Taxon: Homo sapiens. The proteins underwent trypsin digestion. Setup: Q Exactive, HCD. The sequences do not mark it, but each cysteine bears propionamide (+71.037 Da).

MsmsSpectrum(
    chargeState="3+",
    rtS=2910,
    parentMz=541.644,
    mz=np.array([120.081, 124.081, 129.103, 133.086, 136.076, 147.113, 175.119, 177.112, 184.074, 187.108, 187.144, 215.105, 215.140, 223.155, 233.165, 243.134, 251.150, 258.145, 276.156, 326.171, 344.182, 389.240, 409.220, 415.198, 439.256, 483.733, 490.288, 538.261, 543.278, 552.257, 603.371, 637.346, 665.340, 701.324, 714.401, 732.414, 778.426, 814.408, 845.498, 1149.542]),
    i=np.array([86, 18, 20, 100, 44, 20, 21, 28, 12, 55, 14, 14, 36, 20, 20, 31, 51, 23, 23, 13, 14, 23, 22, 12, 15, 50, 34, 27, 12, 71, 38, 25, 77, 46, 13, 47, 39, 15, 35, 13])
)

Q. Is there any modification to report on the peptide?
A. Nope.

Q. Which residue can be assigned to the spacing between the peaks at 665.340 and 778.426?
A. The spacing of 113.086 matches leucine or isoleucine (L/I), whose residue mass is 113.084.

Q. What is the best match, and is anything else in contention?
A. HLWDLLLELTLEK 99%

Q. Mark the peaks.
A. 129.103 -> y1-H2O, 147.113 -> y1, 187.144 -> internal LT-CO, 215.140 -> internal LT, 223.155 -> a2, 243.134 -> internal LE, 251.150 -> b2, 258.145 -> y2-H2O, 276.156 -> y2, 326.171 -> internal ELT-H2O, 344.182 -> internal ELT, 389.240 -> y3, 415.198 -> internal LWD, 490.288 -> y4, 552.257 -> b4, 603.371 -> y5, 637.346 -> a5, 665.340 -> b5, 714.401 -> y6-H2O, 732.414 -> y6, 778.426 -> b6, 845.498 -> y7

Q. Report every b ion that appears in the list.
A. b2, b4, b5 and b6.